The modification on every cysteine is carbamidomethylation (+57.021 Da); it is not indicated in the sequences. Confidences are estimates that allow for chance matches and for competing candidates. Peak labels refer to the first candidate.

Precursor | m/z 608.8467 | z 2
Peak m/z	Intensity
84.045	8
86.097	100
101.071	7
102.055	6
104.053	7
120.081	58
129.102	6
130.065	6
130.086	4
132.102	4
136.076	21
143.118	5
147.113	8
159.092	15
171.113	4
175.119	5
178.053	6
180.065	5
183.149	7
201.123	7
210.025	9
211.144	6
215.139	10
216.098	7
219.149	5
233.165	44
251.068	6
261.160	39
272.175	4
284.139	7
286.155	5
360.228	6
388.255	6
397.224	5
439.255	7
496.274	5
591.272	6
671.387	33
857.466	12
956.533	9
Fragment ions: immonium Q-NH3 at 84.045 | immonium L/I at 86.097 | immonium Q at 101.071 | immonium F at 120.081 | y1-H2O at 129.102 | y1-NH3 at 130.086 | y1 at 147.113 | immonium W at 159.092 | a2 at 233.165 | b2 at 261.160 | int(WP) at 284.139 | int(VW) at 286.155 | b3 at 360.228 | y3 at 388.255 | int(PWI) at 397.224 | y5 at 671.387 | y6 at 857.466 | y7 at 956.533
Interpretation: IFVWPWIQK (prob. 0.99)
Calculated mass: 1215.6805 Da
Error: -1.3 ppm
Bond coverage: 5 of 8
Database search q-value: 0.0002
Stretches of unproven order: I1-F2, P5-W6, I7-Q8

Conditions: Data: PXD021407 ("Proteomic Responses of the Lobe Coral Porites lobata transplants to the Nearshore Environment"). The specimen is from Porites lobata. The sample: material: coral fragment; extract: host S9 post-mitochondrial protein fraction, tryptic digest. Peptides were produced with trypsin as the protease. Which instrument and fragmentation? Q Exactive and HCD.